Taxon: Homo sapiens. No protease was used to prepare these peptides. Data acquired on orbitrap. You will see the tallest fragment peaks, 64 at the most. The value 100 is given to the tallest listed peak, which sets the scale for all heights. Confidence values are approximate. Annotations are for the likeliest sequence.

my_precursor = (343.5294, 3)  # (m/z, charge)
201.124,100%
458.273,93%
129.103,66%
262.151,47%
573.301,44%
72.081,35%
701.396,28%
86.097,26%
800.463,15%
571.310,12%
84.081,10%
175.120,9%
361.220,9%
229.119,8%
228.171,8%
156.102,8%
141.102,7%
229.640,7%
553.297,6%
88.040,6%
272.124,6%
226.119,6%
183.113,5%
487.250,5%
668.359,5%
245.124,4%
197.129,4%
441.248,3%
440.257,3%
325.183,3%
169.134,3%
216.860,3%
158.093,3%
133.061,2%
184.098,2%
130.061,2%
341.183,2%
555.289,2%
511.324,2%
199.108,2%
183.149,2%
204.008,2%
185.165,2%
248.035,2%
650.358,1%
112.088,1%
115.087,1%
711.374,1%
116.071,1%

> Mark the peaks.
72.081 [Imm-V] | 84.081 [Imm-K-NH3] | 86.097 [Imm-L/I] | 88.040 [a1+] | 112.088 [Imm-R-NH3] | 158.093 [y1-NH3+] | 169.134 [int(PV-CO)] | 175.120 [y1+] | 197.129 [int(PV)] | 201.124 [a2+] | 228.171 [int(VK)] | 229.119 [b2+] | 229.640 [y4++] | 245.124 [y2-NH3+] | 262.151 [y2+] | 341.183 [int(KDP)] | 361.220 [y3+] | 441.248 [y4-NH3+] | 458.273 [y4+] | 553.297 [b5-H2O+] | 555.289 [y5-H2O+] | 571.310 [b5+] | 573.301 [y5+] | 650.358 [b6-H2O+] | 668.359 [b6+] | 701.396 [y6+] | 800.463 [y7+]

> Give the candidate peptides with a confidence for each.
DIVKDPVSR
Conf.: confident